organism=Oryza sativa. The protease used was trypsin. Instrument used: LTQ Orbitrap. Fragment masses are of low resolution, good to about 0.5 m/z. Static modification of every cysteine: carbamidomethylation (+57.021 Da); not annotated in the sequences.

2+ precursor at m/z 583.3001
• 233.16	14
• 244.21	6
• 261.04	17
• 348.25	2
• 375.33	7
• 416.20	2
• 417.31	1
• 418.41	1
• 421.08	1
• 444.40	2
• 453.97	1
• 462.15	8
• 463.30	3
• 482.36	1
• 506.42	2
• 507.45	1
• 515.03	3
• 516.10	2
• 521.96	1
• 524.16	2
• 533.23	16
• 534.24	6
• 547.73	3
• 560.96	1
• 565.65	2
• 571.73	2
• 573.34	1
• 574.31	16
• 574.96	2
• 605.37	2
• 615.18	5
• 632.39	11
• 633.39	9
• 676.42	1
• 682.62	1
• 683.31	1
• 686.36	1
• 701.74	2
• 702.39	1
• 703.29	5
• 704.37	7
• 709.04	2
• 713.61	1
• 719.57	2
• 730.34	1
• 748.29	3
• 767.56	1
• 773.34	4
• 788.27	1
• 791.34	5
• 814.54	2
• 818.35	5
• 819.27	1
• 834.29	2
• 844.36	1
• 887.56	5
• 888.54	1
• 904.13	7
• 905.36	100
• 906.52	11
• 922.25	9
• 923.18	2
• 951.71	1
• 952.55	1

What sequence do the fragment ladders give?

The precursor sits at m/z 583.3001 with charge 2+, so the neutral mass is 1164.586 Da.

y-ion series, C-terminus onward, starting at 19.018 (water plus a proton):
y2 244.21: +225.19 = a gap that could be K/Q + P
y3 375.33: +131.12 = M
y4 462.15: +86.82 = S
y5 533.23: +71.08 = A
y6 632.39: +99.16 = V
y7 703.29: +70.90 = A
y8 818.35: +115.06 = D
y9 905.36: +87.01 = S
Step from the final y ion to the whole peptide (MH+): 260.23 = a gap that could be E + M, or F + L/I, or L/I + M(+15.99), or P + Y

With a proton (1.007) as the starting point, the b ladder from the N-terminus reads:
b2 261.04: +260.03 = a gap that could be E + M, or F + L/I, or L/I + M(+15.99), or P + Y
b(n) 704.37: +443.33 = a gap of unknown composition
b(n) 791.34: +86.97 = S
b(n) 922.25: +130.91 = M
Whole peptide (MH+, less water) minus the last b ion: 225.33 = a gap that could be K/Q + P

The steps fix <260.03>SDAVASM<225.19>, where a mass stands for residues that they leave open.

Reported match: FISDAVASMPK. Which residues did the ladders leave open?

FI accounts for the 260.03 gap (calc. 260.152).
PK accounts for the 225.19 gap (calc. 225.148).
Its calculated mass is 1164.585 Da, and the precursor gives 1164.586.

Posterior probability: 0.99
Annotation:
233.16  a2
244.21  y2
261.04  b2
375.33  y3
462.15  y4
533.23  y5
574.31  p-H2O^2+
605.37  a6
632.39  y6
703.29  y7
704.37  b7
773.34  b8-H2O
791.34  b8
818.35  y8
819.27  y8 iso1
905.36  y9
906.52  y9 iso1
922.25  b9
923.18  b9 iso1